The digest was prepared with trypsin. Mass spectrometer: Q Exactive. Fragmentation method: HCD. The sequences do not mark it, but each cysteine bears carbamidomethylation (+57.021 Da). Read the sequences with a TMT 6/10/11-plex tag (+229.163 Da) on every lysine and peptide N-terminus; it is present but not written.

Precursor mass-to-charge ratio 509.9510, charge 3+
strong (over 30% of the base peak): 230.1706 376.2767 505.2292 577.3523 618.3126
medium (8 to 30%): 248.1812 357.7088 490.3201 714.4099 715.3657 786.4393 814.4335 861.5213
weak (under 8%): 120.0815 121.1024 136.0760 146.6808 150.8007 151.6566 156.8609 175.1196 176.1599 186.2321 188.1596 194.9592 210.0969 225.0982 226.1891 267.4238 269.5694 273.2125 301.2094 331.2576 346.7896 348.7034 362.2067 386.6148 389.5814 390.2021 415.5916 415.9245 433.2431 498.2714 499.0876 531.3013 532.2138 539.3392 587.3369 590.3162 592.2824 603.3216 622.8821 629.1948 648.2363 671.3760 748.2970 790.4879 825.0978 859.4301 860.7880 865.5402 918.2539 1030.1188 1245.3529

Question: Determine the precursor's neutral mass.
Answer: Multiplying (m/z − 1.00728) by 3 gives a neutral mass of 1526.831 Da.

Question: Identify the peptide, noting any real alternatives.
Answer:
- CDLPVHSNK	0.99

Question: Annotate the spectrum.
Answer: 505.2292 is b2, 618.3126 is b3, 230.1706 is tag ion, 577.3523 is y3, 376.2767 is y1, 715.3657 is b4, 814.4335 is b5, 490.3201 is y2, 786.4393 is a5, 714.4099 is y4, 357.7088 is y4 2+, 348.7034 is y4-H2O 2+, 390.2021 is b1, 225.0982 is internal HS, 362.2067 is a1, 590.3162 is a3

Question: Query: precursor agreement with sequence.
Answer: m/z calculated: 509.9500. Resulting error: +2.0 ppm.

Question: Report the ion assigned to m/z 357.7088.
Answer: The peak at m/z 357.7088 comes from y4 2+, that is, the last 4 residues (HSNK), charge 2+.